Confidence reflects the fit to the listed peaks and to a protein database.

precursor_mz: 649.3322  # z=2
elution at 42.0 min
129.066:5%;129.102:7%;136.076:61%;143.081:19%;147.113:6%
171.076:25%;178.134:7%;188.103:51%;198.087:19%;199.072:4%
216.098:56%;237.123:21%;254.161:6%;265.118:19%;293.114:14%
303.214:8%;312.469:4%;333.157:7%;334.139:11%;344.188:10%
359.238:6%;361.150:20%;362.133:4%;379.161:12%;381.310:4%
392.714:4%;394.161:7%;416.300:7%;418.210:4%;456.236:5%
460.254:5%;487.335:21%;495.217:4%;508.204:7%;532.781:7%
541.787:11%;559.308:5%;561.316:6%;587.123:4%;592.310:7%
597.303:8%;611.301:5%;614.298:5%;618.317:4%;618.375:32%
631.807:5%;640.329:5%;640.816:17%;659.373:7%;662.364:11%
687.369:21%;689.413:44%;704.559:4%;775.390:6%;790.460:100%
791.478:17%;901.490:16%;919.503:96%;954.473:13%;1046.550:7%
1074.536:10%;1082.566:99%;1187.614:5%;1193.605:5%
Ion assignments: 129.102: y1-H2O, 136.076: imm(Y), 147.113: y1, 188.103: a2, 198.087: b2-H2O, 199.072: b2-NH3, 216.098: b2, 237.123: internal-TY-CO, 265.118: internal-TY, 293.114: internal-YE, 303.214: y2, 361.150: b3-H2O, 362.133: b3-NH3, 379.161: b3, 394.161: internal-TYE, 416.300: y3, 460.254: y8 2+, 487.335: y4, 508.204: b4, 532.781: y9-H2O 2+, 541.787: y9 2+, 592.310: y10 2+, 618.375: y5, 640.329: precursor-H2O 2+, 640.816: precursor-NH3 2+, 689.413: y6, 790.460: y7, 901.490: y8-H2O, 919.503: y8, 1082.566: y9
Sequences that fit:
1. NTYETAMAIRK | confident
Modified residues: none
Molecular formula: C55H92N16O18S
Calculated mass: 1296.6496 Da
Mass error: +0.2 ppm
Share of listed intensity explained: 74%
Protein: Large ribosomal subunit protein uL22 (LOC113503318, A0A7E5WJV7)
Organism: Trichoplusia ni
Neutral mass: 1296.650 Da
Stretches of unproven order: none

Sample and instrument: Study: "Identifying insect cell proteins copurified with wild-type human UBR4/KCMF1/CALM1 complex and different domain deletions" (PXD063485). The material is from Trichoplusia ni. Conditions of this sample: strain: High Five cells; material: purified recombinant human UBR4/KCMF1/CALM1 complex with copurified insect proteins; extract: HisTrap affinity and size-exclusion purification. Proteolysis: trypsin. Spectra were acquired by HCD fragmentation; the instrument was Orbitrap Exploris 480.